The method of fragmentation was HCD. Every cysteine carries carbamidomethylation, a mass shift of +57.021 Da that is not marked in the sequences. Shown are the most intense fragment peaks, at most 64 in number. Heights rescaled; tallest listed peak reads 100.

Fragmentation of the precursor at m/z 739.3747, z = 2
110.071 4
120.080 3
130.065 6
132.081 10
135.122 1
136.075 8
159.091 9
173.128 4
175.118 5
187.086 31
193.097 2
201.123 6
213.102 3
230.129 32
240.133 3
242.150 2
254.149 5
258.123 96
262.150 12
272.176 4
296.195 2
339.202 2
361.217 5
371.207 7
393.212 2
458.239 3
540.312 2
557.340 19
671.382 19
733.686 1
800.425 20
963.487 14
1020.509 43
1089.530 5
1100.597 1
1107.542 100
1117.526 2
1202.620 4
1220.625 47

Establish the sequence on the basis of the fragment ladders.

Given a precursor m/z of 739.3747 and a charge of 2+, the neutral mass equals 1476.735 Da.

y series, read from the C-terminus, beginning at water plus a proton (19.018):
y1 175.118: +156.100 = R
y2 262.150: +87.032 = S
y3 361.217: +99.067 = V
y5 557.340: +196.123 = a gap consistent with P + V
y6 671.382: +114.042 = N
y7 800.425: +129.043 = E
y8 963.487: +163.062 = Y
y9 1020.509: +57.022 = G
y10 1107.542: +87.033 = S
y11 1220.625: +113.083 = L/I
Step from the last y ion to MH+: 257.12 = a gap consistent with A + W, or E + Q

b series, N-terminal end first, starting from the mass of a proton (1.007):
b2 258.123: +257.116 = a gap consistent with A + W, or E + Q
b3 371.207: +113.084 = L/I
b4 458.239: +87.032 = S
b? 1117.526: +659.287 = a gap, not read here
MH+ minus water minus the last b ion: 342.21 = a gap, not read here

These steps get as far as <gap 257.116>LSGYEN<gap 196.123>VSR, leaving the gaps open. Any L could be I.

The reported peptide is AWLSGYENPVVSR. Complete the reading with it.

257.116: AW, 257.116 by calculation
196.123: PV, 196.121 by calculation
Total: 1476.736 Da calculated, 1476.735 Da from the precursor.

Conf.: near certain
What each peak is: 175.118 [y1], 262.150 [y2], 361.217 [y3], 557.340 [y5], 671.382 [y6], 800.425 [y7], 963.487 [y8], 1020.509 [y9], 1107.542 [y10], 1220.625 [y11], 258.123 [b2], 371.207 [b3], 458.239 [b4], 1117.526 [b10], 540.312 [y5-NH3], 1089.530 [y10-H2O], 1202.620 [y11-H2O], 230.129 [a2], 173.128 [LS-CO internal], 201.123 [LS internal], 296.195 [PVV internal], 136.075 [imm(Y)], 159.091 [imm(W)]